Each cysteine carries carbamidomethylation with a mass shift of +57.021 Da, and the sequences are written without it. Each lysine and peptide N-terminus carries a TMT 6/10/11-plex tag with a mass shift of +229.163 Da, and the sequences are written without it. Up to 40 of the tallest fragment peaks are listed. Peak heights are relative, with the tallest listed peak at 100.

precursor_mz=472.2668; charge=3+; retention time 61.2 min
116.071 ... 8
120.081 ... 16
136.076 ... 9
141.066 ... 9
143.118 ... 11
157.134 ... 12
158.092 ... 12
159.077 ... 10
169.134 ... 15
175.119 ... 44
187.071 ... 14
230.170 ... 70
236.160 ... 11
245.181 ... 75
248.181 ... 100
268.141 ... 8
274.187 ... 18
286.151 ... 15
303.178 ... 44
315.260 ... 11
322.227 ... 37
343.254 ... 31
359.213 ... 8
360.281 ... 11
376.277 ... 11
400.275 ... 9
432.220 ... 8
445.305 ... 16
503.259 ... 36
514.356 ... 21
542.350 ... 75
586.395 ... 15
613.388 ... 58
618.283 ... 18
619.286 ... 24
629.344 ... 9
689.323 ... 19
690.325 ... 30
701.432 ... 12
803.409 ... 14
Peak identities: 158.092 y1-NH3; 159.077 int. AD-CO; 175.119 y1; 187.071 int. AD; 230.170 whole tag; 286.151 y2-NH3; 303.178 y2; 315.260 a1; 343.254 b1; 432.220 y3; 503.259 y4; 514.356 a3; 542.350 b3; 613.388 b4; 618.283 y5; 689.323 y6
Likeliest peptide: LQAAIADAEQR
Conf.: 0.99
Modified residues: only the fixed ones
Monoisotopic mass: 1413.7779 Da
Precursor mass error: +0.5 ppm
Intensity explained: 50%
Backbone bonds with an ion: 9 of 10
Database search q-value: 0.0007
Neutral mass: 1413.779 Da
Cleavage: one end was not made by the enzyme

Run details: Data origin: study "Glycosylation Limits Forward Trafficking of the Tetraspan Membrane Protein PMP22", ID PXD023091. The sample under study is from Homo sapiens. The study asks how N-glycosylation and ER quality control factors limit plasma membrane trafficking of PMP22 and its Charcot-Marie-Tooth disease variants. Myc-tagged wild type, glycosylation-deficient N41Q and unstable L16P PMP22 were expressed in HEK293 cells and co-immunoprecipitated with anti-myc beads; interacting proteins were quantified by TMT 6-plex against mock (untagged) controls. Recorded for this sample: strain: HEK293; material: cell lysate; treatment: anti-myc co-immunoprecipitation (PMP22 bait); extract: anti-myc immunoprecipitate; method: TMT 6-plex, MudPIT LC-MS/MS. Digestion: trypsin. Precursor fragmentation: HCD.